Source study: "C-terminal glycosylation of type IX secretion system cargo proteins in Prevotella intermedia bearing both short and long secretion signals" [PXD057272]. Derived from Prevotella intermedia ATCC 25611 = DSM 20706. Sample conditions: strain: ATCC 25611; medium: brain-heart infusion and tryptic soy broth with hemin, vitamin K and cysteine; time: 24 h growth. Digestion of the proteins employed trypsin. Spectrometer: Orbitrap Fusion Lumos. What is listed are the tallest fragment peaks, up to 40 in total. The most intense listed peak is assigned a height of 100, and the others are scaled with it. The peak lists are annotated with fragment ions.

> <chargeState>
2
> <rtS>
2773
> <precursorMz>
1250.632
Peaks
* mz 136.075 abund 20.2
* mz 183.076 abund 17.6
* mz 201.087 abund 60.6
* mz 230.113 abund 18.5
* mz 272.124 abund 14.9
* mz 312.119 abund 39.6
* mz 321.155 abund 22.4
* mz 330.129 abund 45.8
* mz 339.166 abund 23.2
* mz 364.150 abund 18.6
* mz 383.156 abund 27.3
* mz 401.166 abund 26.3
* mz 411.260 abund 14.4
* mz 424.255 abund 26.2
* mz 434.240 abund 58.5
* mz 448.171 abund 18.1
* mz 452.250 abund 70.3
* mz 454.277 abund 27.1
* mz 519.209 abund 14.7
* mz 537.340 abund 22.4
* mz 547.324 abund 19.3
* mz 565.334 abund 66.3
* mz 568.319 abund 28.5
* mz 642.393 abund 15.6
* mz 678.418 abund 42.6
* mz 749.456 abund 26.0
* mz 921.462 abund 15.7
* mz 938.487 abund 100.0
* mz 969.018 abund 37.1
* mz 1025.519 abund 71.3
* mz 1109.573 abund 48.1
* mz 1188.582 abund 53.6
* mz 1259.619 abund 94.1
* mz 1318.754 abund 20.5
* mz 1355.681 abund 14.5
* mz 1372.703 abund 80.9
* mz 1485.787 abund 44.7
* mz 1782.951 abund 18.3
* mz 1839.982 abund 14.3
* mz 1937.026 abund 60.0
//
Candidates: unassigned